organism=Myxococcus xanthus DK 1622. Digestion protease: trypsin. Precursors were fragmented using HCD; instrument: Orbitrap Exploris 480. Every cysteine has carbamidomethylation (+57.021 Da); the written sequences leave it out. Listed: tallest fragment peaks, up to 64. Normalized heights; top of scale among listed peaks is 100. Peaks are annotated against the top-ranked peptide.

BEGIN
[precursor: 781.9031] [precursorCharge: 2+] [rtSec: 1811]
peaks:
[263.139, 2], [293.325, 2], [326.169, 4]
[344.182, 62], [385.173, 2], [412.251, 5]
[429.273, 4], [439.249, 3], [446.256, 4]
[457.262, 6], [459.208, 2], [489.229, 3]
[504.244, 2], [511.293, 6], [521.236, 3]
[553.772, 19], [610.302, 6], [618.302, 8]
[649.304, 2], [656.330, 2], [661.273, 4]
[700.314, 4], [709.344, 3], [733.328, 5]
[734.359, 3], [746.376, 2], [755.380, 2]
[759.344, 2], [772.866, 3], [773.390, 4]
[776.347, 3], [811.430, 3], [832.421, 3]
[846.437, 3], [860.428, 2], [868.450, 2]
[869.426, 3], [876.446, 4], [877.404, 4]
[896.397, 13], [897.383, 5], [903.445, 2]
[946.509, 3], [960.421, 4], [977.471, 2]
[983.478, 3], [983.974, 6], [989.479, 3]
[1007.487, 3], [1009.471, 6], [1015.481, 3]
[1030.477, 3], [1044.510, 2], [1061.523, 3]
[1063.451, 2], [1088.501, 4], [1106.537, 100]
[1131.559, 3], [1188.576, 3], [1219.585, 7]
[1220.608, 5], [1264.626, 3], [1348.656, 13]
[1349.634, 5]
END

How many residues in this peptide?
The peptide has 14 residues.

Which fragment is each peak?
1106.537 (y10); 344.182 (b3); 553.772 (y10^2+); 1348.656 (y12); 896.397 (y8); 618.302 (y6); 610.302 (y11^2+); 1009.471 (y9); 457.262 (b4); 733.328 (y7); 446.256 (y4); 661.273 (internal-PLYDGD); 326.169 (b3-H2O); 1088.501 (y10-H2O); 773.390 (precursor-NH3^2+); 439.249 (b4-H2O); 489.229 (internal-PLYD)

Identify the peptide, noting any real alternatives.
1. TLELPLYDGDVEAK [secure, 99%]

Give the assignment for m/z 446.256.
At m/z 446.256 the ion is y4, which denotes the last 4 residues (VEAK), charge 1+.